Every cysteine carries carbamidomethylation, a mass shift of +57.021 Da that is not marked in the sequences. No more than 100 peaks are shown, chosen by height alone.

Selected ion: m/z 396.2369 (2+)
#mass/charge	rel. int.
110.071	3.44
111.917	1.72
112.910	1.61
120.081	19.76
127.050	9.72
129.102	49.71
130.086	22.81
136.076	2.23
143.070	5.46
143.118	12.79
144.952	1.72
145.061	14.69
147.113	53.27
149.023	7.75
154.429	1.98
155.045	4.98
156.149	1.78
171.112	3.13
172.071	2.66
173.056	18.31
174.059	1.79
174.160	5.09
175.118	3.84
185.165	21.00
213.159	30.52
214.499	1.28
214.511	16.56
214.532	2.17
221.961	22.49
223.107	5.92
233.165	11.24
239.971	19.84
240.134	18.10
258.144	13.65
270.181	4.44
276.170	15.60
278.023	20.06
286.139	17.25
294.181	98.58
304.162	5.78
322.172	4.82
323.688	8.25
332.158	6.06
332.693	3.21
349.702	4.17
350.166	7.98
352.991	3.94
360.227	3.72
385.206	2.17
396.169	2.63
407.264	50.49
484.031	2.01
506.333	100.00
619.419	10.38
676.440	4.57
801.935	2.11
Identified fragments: 147.113 is y1 +K; 294.181 is y2 +F; 407.264 is y3 +L; 506.333 is y4 +V; 619.419 is y5 +I; 676.440 is y6 +G; 173.056 is b2 +DG; 286.139 is b3 +I; 385.206 is b4 +V; 129.102 is y1-18; 130.086 is y1-17; 276.170 is y2-18; 155.045 is b2-18; 145.061 is a2; 258.144 is a3; 143.118 is GI-28 internal; 171.112 is GI internal; 185.165 is IV-28 internal; 213.159 is IV internal; 270.181 is GIV internal; 360.227 is VLF internal; 120.081 is imm(F); 174.059 is b2 M+1
Top candidate: DGIVLFK
ID confidence: 99%
Monoisotopic mass: 790.4589 Da; Precursor error: +0.5 ppm; Matched intensity: 72%; Cleavages seen: 6 of 6; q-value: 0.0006; Neutral mass: 790.459 Da; Order not shown by the fragments: none

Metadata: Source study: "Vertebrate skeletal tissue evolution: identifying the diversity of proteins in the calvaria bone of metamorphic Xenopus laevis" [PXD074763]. Organism of origin: Xenopus laevis. The study characterises the protein composition of calvaria (frontoparietal) bone from metamorphic Xenopus laevis tadpoles, to compare variation between sister proteins produced by gene duplication. Bone matrix proteins were extracted sequentially with guanidine (E1) and then EDTA (E2) and analysed by shotgun proteomics. Recorded for this sample: material: calvaria bone (frontoparietal); time: stage NF60 (metamorphic tadpole). The proteins underwent trypsin digestion. The mass spectrometer was Q Exactive HF-X. Fragment m/z values are singly charged equivalents where a charge could be assigned, and as recorded otherwise.